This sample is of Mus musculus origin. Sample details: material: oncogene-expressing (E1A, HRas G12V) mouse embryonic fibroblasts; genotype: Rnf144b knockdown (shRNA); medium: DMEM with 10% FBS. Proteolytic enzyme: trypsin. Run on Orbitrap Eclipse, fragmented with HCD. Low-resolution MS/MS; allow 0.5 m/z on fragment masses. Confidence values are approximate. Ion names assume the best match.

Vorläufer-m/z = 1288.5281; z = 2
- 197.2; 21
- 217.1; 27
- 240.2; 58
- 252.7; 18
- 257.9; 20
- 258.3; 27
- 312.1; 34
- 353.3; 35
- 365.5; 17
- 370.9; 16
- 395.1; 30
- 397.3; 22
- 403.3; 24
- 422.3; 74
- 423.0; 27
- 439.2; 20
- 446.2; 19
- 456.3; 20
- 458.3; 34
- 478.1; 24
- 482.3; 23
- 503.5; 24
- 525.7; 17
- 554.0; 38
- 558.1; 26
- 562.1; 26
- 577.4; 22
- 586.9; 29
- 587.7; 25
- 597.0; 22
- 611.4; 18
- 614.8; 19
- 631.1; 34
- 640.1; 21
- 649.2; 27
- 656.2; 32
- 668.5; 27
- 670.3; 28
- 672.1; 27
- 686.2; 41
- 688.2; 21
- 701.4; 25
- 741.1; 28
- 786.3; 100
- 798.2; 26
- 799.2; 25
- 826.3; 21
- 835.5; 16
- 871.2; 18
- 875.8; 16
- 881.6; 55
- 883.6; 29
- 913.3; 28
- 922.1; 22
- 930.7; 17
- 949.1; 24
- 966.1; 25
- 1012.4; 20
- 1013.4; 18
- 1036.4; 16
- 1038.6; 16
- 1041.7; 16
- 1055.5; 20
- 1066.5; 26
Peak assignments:
y5	562.1
y6	649.2
y7	786.3
y17^2	881.6
b2	257.9
b4	458.3
b6	686.2
y10-18	1055.5
b2-18	240.2
b3-18	353.3
b7-17	798.2
Rank 1: EQLSEVEGSGEDDQGDDHSESAQK (prob. 0.90)
Mods: none | Cleavages seen: 7 of 23 | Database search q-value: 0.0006 | Source protein: Ubiquitin carboxyl-terminal hydrolase 4 (Usp4, P35123) | Location: 672-695 | Neutral mass: 2575.042 Da | Order taken from the database: E1-Q2, L3-S4, E5-V6, G8-D17, E20-K24